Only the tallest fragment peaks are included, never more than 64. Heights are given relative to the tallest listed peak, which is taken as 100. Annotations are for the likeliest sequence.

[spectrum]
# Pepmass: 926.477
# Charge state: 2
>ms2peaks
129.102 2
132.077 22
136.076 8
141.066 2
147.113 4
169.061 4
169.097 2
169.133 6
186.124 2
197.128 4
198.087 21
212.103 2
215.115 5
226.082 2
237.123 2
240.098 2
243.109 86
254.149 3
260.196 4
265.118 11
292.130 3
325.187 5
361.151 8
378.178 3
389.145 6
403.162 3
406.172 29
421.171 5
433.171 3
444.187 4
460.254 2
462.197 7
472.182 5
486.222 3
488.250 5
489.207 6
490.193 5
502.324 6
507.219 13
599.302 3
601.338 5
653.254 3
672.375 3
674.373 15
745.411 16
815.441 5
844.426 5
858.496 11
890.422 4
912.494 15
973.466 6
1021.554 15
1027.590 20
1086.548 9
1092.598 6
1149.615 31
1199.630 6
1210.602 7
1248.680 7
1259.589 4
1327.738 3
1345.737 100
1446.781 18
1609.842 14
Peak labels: 147.113 = y1 +K, 260.196 = y2 +I, 502.324 = y4 +EI, 674.373 = y6 +GD, 745.411 = y7 +A, 858.496 = y8 +L, 1021.554 = y9 +Y, 1092.598 = y10 +A, 1149.615 = y11 +G, 1248.680 = y12 +V, 1345.737 = y13 +P, 1446.781 = y14 +T, 1609.842 = y15 +Y, 243.109 = b2 +(cam)-GQ, 406.172 = b3 +Y, 507.219 = b4 +T, 129.102 = y1-H2O, 1327.738 = y13-H2O, 226.082 = b2-NH3, 389.145 = b3-NH3, 489.207 = b4-H2O, 490.193 = b4-NH3, 215.115 = a2, 378.178 = a3, 169.133 = internal PV-CO, 197.128 = internal PV, 237.123 = internal YT-CO, 254.149 = internal PVG, 265.118 = internal YT, 292.130 = internal QY, 325.187 = internal PVGA, 488.250 = internal PVGAY, 601.338 = internal PVGAYL, 136.076 = imm(Y)
First choice: (cam)-GQYTPVGAYLAGDEIIK
ID confidence: low
Could also be: none close

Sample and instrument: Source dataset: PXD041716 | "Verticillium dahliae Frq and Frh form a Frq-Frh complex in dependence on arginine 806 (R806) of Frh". Species: Verticillium dahliae JR2. Experimental condition: strain: JR2; material: mycelium; medium: simulated xylem medium; time: 2 days; extract: GFP pull-down eluate. Proteolysis: trypsin. Data acquired on Q Exactive HF. Note that fragments of known charge are reported as if singly charged.